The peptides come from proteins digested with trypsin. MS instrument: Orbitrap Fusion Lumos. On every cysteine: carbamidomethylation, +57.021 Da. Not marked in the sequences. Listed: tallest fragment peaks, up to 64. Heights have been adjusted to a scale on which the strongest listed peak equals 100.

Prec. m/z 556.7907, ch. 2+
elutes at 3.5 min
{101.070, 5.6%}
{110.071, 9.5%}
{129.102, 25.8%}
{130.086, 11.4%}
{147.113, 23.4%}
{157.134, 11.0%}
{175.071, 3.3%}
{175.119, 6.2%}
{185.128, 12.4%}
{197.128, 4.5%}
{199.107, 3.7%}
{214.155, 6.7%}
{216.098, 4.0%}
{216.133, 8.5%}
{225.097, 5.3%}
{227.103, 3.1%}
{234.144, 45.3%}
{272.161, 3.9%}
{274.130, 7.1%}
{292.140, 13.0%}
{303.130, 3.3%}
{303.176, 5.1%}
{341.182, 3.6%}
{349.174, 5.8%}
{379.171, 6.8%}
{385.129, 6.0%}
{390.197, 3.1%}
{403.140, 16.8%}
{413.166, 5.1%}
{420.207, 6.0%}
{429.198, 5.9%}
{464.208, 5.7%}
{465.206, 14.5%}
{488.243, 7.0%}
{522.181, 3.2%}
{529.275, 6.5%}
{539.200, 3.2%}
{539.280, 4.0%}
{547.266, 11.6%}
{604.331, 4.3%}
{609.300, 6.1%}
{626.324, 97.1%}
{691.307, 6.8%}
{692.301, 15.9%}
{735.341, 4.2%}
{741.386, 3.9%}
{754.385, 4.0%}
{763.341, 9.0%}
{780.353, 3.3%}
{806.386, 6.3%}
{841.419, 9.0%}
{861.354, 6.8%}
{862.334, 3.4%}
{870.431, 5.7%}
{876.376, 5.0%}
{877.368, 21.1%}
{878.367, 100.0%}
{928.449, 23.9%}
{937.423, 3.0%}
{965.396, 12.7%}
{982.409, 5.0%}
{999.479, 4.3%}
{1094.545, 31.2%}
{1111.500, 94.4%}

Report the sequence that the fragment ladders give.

Given a precursor m/z of 556.7907 and a charge of 2+, the neutral mass equals 1111.567 Da.

y series, reading in from the C-terminus, initial value water plus a proton (19.018):
y1 175.119: +156.101 = R
y2 303.176: +128.057 = Q
y4 529.275: +226.099 = maybe E + P; order not shown
y5 626.324: +97.049 = P
y6 754.385: +128.061 = Q
y7 841.419: +87.034 = S
y8 928.449: +87.030 = S
y9 999.479: +71.030 = A
The whole peptide (MH+) lies 113.10 above the last y ion, matching L/I

b fragments, read from the N-terminus, starting with one proton (1.007):
b2 185.128: +184.121 = maybe A + L/I; order not shown
b3 272.161: +87.033 = S

Reading, N- to C-terminus: LASSQP<gap 226.099>QR (unresolved stretches are given as masses). L = Leu or Ile.

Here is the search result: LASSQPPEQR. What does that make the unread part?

- PE: calculated 226.095, observed 226.099
Whole peptide: calculated 1111.562 Da, measured 1111.567.

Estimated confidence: 0.99
Fragment matches: {"626.324": "y(5)", "928.449": "y(8)", "185.128": "b(2)", "157.134": "a(2)", "841.419": "y(7)", "529.275": "y(4)", "175.119": "y(1)", "609.300": "y(5)-NH3", "101.070": "imm Q", "303.176": "y(2)", "999.479": "y(9)", "754.385": "y(6)", "272.161": "b(3)", "341.182": "b(4)-H2O", "303.130": "SSQ internal"}